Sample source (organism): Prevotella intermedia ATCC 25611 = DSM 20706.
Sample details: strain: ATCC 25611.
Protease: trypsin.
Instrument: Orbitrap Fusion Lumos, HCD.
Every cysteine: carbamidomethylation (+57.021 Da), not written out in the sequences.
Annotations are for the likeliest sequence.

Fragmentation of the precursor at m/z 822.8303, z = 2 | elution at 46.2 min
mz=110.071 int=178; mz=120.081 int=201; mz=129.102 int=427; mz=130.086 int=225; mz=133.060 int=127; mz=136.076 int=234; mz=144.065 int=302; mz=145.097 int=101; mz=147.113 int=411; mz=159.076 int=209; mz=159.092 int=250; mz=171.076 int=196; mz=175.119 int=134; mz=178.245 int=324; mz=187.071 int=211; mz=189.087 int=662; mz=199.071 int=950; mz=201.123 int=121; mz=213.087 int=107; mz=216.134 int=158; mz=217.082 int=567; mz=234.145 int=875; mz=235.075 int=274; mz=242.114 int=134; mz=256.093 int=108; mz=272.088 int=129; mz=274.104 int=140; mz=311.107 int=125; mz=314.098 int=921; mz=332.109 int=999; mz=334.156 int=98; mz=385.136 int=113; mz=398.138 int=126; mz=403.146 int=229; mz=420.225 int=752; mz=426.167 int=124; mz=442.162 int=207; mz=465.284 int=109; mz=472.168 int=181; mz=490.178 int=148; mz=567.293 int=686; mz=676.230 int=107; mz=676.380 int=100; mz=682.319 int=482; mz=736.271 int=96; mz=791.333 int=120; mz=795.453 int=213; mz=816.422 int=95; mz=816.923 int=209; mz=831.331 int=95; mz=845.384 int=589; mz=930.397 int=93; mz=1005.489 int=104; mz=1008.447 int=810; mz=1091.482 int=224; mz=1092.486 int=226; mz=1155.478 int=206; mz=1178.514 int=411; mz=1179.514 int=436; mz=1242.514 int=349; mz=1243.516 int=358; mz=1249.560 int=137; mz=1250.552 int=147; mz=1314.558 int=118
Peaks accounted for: b3 = 332.109 | b2-H2O = 199.071 | b3-H2O = 314.098 | y2 = 234.145 | y7 = 1008.447 | y3 = 420.225 | y4 = 567.293 | a2 = 189.087 | y6 = 845.384 | b2 = 217.082 | y5 = 682.319 | y9-CH4SO isotope = 1179.514 | y1-H2O = 129.102 | y1 = 147.113 | y9-CH4SO = 1178.514 | y9 isotope = 1243.516 | y9 = 1242.514 | internal SM[Oxidation] = 235.075 | immonium W = 159.092 | immonium Y = 136.076 | b4 = 403.146 | y8-CH4SO isotope = 1092.486 | y1-NH3 = 130.086 | y8-CH4SO = 1091.482 | internal DA = 187.071 | internal AS = 159.076 | internal YYD = 442.162 | y8 = 1155.478 | immonium F = 120.081 | b5-H2O = 472.168 | y2-H2O = 216.134 | b5 = 490.178 | internal DAS = 274.104 | y10-CH4SO = 1249.560 | internal SM[Oxidation]Y = 398.138 | internal M[Oxidation]Y = 311.107 | internal YDF = 426.167 | b4-H2O = 385.136 | internal DAS-H2O = 256.093 | internal FW = 334.156
Suggested sequence: DTDASM[Oxidation]YYDFWSK
Match probability: 99%
Molecular formula: C74H97N15O26S
Calculated mass: 1643.6450 Da
Matched intensity: 81%
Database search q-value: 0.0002